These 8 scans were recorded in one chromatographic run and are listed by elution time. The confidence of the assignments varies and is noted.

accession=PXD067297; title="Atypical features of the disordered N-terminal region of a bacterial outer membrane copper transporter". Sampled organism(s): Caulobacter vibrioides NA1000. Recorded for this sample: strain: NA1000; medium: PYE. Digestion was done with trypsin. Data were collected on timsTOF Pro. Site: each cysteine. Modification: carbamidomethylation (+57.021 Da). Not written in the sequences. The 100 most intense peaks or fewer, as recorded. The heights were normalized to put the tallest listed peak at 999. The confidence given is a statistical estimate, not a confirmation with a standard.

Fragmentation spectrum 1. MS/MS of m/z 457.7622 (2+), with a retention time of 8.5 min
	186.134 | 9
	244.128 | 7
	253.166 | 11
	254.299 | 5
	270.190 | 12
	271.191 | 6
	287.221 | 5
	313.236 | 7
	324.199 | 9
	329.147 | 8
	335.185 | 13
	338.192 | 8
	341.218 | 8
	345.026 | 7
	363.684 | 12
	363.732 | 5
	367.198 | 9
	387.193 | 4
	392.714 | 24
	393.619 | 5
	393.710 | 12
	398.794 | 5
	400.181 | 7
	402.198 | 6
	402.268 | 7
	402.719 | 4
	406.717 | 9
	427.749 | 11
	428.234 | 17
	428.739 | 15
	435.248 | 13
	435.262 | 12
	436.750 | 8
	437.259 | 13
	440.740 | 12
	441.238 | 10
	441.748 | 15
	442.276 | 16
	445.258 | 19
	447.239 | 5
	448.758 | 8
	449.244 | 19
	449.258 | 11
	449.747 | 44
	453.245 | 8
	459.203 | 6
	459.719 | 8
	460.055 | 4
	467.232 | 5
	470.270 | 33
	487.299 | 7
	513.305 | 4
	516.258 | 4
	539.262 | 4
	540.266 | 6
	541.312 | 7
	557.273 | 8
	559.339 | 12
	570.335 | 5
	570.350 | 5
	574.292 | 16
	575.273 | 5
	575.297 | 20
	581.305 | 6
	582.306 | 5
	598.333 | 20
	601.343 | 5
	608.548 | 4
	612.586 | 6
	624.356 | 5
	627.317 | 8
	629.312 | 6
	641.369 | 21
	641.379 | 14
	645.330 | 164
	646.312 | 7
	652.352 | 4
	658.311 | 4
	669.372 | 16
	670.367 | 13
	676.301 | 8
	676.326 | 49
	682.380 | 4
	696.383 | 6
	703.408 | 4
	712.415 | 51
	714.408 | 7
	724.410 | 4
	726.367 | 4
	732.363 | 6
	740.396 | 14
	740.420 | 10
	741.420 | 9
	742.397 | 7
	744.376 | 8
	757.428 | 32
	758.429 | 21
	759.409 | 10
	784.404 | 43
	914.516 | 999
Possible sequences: {"LRAEQAAR": "99%"}
Peak identities:
253.17 b2-NH3
270.19 b2
313.24 a3
324.20 b3-NH3
335.19 b6^2
392.71 y7-NH3^2
400.18 AEQA internal
442.28 a4
445.26 y4
448.76 precursor-H2O^2
449.24 precursor-NH3^2
453.25 b4-NH3
470.27 b4
557.27 y5-NH3
570.34 a5
574.29 y5
581.31 b5-NH3
598.33 b5
627.32 y6-H2O
641.37 a6
645.33 y6
669.37 b6
740.40 b7
784.40 y7-NH3
914.52 precursor

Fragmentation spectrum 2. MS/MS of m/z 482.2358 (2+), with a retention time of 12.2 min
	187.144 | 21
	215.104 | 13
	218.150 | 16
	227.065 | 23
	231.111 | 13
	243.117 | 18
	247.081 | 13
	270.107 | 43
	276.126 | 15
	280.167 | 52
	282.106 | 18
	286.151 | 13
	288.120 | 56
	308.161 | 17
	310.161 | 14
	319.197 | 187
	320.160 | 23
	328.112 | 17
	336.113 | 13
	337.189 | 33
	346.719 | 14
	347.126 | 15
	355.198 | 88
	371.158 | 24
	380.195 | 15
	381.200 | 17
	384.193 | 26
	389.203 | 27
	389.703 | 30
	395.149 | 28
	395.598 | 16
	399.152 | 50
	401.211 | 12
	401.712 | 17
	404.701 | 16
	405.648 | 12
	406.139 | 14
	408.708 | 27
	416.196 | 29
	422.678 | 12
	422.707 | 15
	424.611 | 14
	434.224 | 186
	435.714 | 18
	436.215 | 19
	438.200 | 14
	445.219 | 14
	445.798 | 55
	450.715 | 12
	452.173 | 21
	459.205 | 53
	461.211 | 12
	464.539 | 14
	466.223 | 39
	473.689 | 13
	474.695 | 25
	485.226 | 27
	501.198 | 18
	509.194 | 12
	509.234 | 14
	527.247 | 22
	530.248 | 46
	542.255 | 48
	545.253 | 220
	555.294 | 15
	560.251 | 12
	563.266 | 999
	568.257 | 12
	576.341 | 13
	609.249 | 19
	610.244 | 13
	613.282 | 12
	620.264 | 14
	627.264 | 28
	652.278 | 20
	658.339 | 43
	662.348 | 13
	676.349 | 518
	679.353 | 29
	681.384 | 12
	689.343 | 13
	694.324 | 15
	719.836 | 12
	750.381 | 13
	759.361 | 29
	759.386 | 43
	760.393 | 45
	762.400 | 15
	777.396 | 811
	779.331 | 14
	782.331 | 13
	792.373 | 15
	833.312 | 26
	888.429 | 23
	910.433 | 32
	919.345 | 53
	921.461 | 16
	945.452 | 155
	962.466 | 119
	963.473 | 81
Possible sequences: {"GETIEDTAK": "99%"}
Peak identities:
218.15 y2
270.11 b3-H2O
288.12 b3
319.20 y3
380.20 y7-H2O^2
389.20 y7^2
434.22 y4
459.21 TIED internal
530.25 b5
545.25 y5-H2O
563.27 y5
627.26 b6-H2O
658.34 y6-H2O
676.35 y6
759.39 y7-H2O
777.40 y7
888.43 y8-H2O

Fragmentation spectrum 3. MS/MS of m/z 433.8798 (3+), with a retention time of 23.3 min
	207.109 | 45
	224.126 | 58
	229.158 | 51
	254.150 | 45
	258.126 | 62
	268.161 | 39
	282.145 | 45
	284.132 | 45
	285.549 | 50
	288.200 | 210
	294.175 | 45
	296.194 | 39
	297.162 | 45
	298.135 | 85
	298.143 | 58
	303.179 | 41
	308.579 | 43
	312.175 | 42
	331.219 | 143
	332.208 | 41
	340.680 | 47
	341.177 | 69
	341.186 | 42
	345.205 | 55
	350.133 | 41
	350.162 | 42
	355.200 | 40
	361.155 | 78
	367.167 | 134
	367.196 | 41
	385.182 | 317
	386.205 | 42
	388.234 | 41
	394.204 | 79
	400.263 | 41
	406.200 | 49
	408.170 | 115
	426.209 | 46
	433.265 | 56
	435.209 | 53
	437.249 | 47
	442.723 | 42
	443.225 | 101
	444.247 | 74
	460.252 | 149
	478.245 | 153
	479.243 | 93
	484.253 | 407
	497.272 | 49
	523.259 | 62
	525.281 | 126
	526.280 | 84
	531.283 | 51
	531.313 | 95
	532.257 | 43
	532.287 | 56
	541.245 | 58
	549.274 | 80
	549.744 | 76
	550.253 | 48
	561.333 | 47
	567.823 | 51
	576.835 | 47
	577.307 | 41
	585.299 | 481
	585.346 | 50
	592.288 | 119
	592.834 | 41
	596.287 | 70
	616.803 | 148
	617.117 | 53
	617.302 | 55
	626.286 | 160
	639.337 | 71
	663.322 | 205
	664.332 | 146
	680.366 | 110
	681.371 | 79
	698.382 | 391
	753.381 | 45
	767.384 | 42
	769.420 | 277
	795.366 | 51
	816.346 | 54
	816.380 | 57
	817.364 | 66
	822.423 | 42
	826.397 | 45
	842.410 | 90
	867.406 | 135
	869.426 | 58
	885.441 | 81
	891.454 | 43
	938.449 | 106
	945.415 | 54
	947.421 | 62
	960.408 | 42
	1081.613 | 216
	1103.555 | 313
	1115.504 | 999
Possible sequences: {"AICAGFAYDRR": "99%"}
Peak identities:
331.22 y2
340.68 y5^2
350.13 AYD internal
442.72 y7^2
478.25 y8^2
549.74 y9-NH3^2
592.29 y4-NH3
663.32 y5-NH3
867.41 y7-NH3
938.45 y8-NH3
1115.50 y9

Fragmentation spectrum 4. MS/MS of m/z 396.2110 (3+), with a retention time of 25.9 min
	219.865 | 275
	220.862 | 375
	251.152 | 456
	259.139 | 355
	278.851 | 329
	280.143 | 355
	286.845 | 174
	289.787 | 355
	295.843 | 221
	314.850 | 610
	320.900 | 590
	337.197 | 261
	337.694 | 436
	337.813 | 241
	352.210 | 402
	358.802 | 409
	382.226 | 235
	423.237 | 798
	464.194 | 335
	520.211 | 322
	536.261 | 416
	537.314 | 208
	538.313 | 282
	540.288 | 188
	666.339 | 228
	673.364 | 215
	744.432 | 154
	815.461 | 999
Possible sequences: {"LEEAAHIFTR": "85%"}
Peak identities:
259.14 y2-NH3
280.14 AAH internal
337.20 y5^2
423.24 y3
815.46 y7

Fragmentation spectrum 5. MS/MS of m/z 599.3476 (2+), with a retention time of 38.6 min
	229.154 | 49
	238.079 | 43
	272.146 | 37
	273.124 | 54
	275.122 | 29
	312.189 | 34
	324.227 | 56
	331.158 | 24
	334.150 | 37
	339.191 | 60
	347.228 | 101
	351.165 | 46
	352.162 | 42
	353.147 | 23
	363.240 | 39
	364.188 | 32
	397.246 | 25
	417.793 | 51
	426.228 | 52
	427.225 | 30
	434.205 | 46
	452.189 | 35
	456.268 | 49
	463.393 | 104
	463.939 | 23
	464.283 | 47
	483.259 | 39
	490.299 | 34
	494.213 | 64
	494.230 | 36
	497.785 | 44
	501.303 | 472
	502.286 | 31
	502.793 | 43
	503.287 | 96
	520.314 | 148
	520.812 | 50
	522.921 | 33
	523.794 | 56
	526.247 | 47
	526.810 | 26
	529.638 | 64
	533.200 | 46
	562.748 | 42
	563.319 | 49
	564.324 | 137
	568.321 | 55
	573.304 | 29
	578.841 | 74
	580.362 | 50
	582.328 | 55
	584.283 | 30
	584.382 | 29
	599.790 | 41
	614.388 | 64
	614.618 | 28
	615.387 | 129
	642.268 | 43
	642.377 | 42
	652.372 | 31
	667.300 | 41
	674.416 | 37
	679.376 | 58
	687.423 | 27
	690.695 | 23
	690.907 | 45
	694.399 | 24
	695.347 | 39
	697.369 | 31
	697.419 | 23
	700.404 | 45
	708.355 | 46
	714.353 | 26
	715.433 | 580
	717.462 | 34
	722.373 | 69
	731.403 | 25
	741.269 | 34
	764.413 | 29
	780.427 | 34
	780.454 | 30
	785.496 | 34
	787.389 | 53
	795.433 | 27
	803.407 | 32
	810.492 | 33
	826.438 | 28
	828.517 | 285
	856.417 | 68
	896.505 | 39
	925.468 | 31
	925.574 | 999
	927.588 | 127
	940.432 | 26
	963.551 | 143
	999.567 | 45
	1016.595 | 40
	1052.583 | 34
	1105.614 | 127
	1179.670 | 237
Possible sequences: {"GTNPITIPGLSK": "99%"}
Peak identities:
273.12 b3
347.23 y3
352.16 b4-H2O
353.15 b4-NH3
483.26 b5
501.30 y5
520.31 y10^2
520.81 y10^2+i
614.39 y6
679.38 b7-H2O
697.42 y7-H2O
715.43 y7
828.52 y8
925.57 y9

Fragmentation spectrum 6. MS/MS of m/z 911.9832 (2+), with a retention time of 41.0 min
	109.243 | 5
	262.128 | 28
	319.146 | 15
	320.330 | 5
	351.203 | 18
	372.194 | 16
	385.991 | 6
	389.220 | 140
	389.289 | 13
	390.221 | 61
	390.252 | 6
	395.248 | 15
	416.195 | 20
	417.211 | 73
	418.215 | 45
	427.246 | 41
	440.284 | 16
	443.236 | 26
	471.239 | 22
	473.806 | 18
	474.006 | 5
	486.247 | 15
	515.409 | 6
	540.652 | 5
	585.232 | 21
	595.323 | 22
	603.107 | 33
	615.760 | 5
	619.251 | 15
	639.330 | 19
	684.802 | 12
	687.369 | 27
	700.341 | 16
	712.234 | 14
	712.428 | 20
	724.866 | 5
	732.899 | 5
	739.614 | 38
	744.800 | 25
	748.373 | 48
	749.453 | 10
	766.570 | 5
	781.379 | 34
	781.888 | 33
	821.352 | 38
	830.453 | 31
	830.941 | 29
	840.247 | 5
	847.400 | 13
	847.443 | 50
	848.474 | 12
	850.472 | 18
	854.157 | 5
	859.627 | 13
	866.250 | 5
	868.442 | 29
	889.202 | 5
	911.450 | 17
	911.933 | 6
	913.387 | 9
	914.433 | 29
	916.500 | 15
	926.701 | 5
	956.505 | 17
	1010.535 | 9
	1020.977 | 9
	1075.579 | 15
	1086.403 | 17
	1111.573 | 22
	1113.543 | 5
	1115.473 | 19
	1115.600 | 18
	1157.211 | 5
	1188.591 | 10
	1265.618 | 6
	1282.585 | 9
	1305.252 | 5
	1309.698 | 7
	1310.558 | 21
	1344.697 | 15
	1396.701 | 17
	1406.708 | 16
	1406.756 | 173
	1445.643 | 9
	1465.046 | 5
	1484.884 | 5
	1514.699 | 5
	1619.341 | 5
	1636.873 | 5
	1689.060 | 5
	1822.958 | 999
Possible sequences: {"YPGVPVVTYVNTTADVK": "90%"}
Peak identities:
389.22 a4
390.22 a4+i
417.21 b4
418.22 b4+i
595.32 b6-H2O
748.37 y7
830.45 y16^2
847.44 y8
1075.58 b10
1111.57 y10
1309.70 y12
1406.76 y13
1822.96 precursor

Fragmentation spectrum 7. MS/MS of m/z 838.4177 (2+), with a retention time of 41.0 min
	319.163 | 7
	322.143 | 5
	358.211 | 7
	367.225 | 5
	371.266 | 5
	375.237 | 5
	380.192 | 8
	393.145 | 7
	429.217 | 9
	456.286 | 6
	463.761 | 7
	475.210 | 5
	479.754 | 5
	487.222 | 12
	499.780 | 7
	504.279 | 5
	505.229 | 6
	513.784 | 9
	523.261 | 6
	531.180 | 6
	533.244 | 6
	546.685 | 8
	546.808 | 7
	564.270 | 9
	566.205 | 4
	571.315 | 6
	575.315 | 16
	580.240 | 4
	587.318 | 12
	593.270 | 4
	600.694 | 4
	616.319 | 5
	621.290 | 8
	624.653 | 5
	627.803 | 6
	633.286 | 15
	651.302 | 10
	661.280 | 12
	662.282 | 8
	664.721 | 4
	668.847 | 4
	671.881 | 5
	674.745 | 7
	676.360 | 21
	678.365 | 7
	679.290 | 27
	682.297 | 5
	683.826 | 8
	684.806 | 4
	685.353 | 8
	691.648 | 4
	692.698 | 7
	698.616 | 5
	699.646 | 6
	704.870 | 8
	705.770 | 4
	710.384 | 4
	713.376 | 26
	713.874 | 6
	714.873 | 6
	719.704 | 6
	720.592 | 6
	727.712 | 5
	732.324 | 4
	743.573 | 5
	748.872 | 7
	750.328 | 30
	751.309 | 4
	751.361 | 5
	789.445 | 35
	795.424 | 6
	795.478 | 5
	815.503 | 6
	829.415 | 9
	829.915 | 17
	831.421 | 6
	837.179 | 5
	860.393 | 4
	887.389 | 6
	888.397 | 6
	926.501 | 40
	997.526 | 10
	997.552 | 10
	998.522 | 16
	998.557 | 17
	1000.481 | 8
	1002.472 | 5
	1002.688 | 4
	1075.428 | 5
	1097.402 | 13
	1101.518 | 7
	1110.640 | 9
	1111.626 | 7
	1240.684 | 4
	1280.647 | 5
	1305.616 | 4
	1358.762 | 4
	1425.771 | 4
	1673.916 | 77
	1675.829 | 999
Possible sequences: {"SYGEELAHLTAEVTR": "90%"}
Peak identities:
358.21 y3-NH3
375.24 y3
463.76 y8^2
504.28 y4
546.81 y10-H2O^2
566.21 b5
575.32 y5
651.30 b12^2
661.28 b6-H2O
662.28 b6-H2O+i
676.36 y6
679.29 b6
713.38 y13^2
713.87 y13^2+i
732.32 b7-H2O
750.33 b7
751.36 b14^2
789.45 y7
829.42 precursor-H2O^2
829.92 precursor-NH3^2
887.39 b8
888.40 b8+i
926.50 y8
997.55 y9
1000.48 b9
1101.52 b10
1110.64 y10
1675.83 precursor

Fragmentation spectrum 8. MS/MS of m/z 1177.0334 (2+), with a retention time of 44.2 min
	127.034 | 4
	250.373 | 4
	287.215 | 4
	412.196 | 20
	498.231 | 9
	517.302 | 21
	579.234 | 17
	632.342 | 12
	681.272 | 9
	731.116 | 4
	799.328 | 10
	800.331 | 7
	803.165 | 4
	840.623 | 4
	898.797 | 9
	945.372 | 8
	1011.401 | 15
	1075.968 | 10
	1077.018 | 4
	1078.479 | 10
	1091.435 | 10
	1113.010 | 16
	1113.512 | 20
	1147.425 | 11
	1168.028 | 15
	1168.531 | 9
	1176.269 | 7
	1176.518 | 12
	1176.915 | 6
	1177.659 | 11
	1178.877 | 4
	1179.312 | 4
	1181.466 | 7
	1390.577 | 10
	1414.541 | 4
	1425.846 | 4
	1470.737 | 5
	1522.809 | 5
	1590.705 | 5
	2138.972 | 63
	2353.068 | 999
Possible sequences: {"GASPNADGEYELDASLMDGATLR": "60%"}
Peak identities:
498.23 b6
517.30 y5
632.34 y6
799.33 b9
800.33 b9+i
945.37 b10-NH3
1091.44 b11
1113.01 y21^2
1113.51 y21^2+i
1168.03 precursor-H2O^2
1168.53 precursor-H2O^2+i
1390.58 b14
1590.71 b16
2353.07 precursor